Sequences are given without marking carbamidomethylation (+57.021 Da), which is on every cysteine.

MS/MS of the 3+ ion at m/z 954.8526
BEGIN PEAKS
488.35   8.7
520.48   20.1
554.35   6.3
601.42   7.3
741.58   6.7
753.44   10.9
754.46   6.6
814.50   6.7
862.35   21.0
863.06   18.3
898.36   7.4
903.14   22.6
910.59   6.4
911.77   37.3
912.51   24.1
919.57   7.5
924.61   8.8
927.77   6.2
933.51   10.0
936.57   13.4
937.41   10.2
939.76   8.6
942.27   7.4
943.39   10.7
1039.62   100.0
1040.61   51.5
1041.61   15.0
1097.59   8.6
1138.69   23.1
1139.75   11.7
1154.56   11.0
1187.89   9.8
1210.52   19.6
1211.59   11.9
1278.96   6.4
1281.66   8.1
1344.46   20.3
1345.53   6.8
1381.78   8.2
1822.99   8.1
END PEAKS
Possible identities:
1) RPSVMSLNSRLEPELILLNEAPLDR 35%
Observed mass: 2861.536 Da
Identified fragments:
| m/z | ion |
|---|---|
| 753.44 | b7-H2O+ |
| 814.50 | y7+ |
| 903.14 | b16-H2O++ or y24+++ |
| 910.59 | y8-NH3+ |
| 911.77 | b16++ |
| 1822.99 | b16+ |

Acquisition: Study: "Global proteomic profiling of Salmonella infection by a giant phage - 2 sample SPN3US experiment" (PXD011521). Digestion enzyme: trypsin. Spectra were acquired on LTQ Orbitrap Velos. Expect fragment mass errors of up to 0.5 m/z.